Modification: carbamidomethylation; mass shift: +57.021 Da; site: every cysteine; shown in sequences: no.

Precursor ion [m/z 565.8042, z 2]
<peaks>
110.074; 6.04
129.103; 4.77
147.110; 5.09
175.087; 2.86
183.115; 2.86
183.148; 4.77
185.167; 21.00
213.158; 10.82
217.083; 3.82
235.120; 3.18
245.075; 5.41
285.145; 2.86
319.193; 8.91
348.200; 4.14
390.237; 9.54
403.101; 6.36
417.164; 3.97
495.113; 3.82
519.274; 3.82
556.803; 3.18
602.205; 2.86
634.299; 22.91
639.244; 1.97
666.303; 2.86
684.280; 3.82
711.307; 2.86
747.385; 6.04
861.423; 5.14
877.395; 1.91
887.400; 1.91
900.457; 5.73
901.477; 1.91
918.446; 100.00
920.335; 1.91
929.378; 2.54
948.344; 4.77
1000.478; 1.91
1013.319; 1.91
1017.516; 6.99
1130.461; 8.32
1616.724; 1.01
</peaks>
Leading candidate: LVGNIDEATAK (very high, 99%)
PTMs: none | Chemical formula: C48H83N13O18 | Calculated monoisotopic mass: 1129.5979 Da | Mass error: -3.6 ppm | Share of listed intensity explained: 70% | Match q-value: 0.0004 | Measured neutral mass: 1129.594 Da | Specificity: one end was not made by the enzyme | Stretches of unproven order: T9-A10
Identified fragments:
| m/z | ion |
|---|---|
| 147.110 | y1+ |
| 319.193 | y3+ |
| 390.237 | y4+ |
| 519.274 | y5+ |
| 634.299 | y6+ |
| 747.385 | y7+ |
| 861.423 | y8+ |
| 918.446 | y9+ |
| 1017.516 | y10+ |
| 213.158 | b2+ |
| 129.103 | y1-H2O+ |
| 1000.478 | y10-NH3+ |
| 185.167 | a2+ |
| 556.803 | p-H2O++ |
| 245.075 | int. DE |

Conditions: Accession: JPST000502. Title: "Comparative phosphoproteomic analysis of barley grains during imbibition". The sample: organism: Hordeum vulgare; strain: Golden Promise; material: embryo; extract: phosphopeptide enrichment (HAMMOC, titania). Digested with trypsin. Run on TripleTOF 5600.